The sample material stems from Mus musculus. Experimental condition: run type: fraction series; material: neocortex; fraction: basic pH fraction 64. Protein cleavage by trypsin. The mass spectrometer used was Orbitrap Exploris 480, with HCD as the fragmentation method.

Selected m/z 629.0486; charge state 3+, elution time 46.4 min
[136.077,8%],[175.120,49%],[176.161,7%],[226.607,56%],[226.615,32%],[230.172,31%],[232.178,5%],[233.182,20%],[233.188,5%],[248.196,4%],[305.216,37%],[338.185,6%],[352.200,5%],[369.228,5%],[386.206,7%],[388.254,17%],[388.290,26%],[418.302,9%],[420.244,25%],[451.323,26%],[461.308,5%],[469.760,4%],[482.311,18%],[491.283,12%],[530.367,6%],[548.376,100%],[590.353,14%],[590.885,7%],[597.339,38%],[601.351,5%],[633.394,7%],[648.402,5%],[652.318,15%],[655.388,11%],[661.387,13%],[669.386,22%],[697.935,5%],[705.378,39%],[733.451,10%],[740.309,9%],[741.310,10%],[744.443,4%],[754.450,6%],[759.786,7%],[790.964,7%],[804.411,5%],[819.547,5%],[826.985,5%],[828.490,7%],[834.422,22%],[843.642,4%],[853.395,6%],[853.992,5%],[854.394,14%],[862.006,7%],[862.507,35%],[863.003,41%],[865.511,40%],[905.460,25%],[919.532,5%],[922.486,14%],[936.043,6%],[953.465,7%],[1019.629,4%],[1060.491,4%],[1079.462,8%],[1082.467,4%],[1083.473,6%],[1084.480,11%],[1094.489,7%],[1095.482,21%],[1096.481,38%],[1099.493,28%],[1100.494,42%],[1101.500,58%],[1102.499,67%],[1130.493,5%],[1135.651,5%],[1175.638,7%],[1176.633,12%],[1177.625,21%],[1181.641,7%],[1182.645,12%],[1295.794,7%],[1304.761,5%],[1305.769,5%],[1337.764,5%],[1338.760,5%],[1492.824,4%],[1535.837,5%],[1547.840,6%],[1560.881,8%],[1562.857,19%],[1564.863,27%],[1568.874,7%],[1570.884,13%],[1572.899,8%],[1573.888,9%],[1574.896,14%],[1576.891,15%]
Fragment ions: 305.216 [tag ion] | 420.244 [b1] | 451.323 [y1] | 491.283 [b2] | 530.367 [y2-H2O] | 548.376 [y2] | 590.353 [b3] | 590.885 [y5^2] | 633.394 [EAK[TMTpro] internal] | 648.402 [y6^2] | 669.386 [b7^2] | 697.935 [y7^2] | 705.378 [b4] | 733.451 [y8^2] | 834.422 [b5] | 905.460 [b6] | 1295.794 [y6] | 1337.764 [b7] | 1338.760 [b7 13C]
Leading candidate: [TMTpro]-DAVDEAK[TMTpro]PK[TMTpro] (prob. 99%)
PTMs: a TMTpro tag on the N-terminus, a TMTpro tag on K7 and a TMTpro tag on K9 | Formula: C65[13C]21H144N14[15N]6O25 | Cleavages seen: 8 of 8 | Protein's organism: Mus musculus | Neutral mass: 1884.124 Da | Order taken from the database: none